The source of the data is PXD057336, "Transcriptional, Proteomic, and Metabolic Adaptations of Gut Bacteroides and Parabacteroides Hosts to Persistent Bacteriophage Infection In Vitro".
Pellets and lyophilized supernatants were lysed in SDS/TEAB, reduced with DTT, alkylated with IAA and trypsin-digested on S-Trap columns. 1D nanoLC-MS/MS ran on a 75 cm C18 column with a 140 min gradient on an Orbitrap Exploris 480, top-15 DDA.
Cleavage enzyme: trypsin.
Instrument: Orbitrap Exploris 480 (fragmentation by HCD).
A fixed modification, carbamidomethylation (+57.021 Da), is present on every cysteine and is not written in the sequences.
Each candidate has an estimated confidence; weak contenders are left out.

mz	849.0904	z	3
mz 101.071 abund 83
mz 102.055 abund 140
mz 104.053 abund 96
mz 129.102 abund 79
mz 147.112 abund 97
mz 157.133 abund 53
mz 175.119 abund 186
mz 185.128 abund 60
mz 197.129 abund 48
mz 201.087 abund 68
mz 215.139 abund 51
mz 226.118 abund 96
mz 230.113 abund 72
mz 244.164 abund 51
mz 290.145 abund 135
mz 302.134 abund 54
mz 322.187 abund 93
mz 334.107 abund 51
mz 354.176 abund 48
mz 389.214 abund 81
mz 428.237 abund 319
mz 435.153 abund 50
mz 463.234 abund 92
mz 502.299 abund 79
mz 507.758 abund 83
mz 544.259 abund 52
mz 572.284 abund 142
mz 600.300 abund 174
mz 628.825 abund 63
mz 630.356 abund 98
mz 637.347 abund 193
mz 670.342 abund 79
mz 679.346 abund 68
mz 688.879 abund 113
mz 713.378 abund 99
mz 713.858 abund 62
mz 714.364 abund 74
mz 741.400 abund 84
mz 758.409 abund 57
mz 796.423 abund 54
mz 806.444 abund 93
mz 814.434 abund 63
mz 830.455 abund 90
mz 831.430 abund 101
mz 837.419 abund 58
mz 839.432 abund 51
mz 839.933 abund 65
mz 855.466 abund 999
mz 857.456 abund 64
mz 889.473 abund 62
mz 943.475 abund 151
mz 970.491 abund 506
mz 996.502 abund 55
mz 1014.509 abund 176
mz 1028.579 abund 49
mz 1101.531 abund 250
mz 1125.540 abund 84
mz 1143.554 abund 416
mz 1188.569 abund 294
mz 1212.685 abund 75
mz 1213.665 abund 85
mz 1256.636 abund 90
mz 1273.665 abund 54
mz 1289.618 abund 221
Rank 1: SPSTNILTEAELTSMDPQQLVDR (strong, 90%); PSSTNILTEAELTSMDPQQLVDR (very weak, 5%)
The peaks leave doubt about the order of one residue pair.
Chemical formula: C106H177N29O41S
Cleavages seen: 17 of 22
Measured neutral mass: 2544.249 Da
Order not fixed by the main ion series: S1-I6
Explained peaks for the first candidate: 175.119 = y1, 290.145 = y2, 389.214 = y3, 502.299 = y4, 630.356 = y5, 758.409 = y6, 855.466 = y7, 428.237 = y7(2+), 970.491 = y8, 1101.531 = y9, 1188.569 = y10, 1289.618 = y11, 600.300 = b6, 713.378 = b7, 814.434 = b8, 943.475 = b9, 1014.509 = b10, 1143.554 = b11, 1256.636 = b12, 796.423 = b8-H2O, 996.502 = b10-H2O, 1125.540 = b11-H2O, 197.129 = int LT-H2O, 201.087 = int EA, 215.139 = int LT, 226.118 = int PQ, 302.134 = int TEA, 334.107 = int SMD, 354.176 = int PQQ, 435.153 = int TSMD, 101.071 = Q immonium, 102.055 = E immonium, 104.053 = M immonium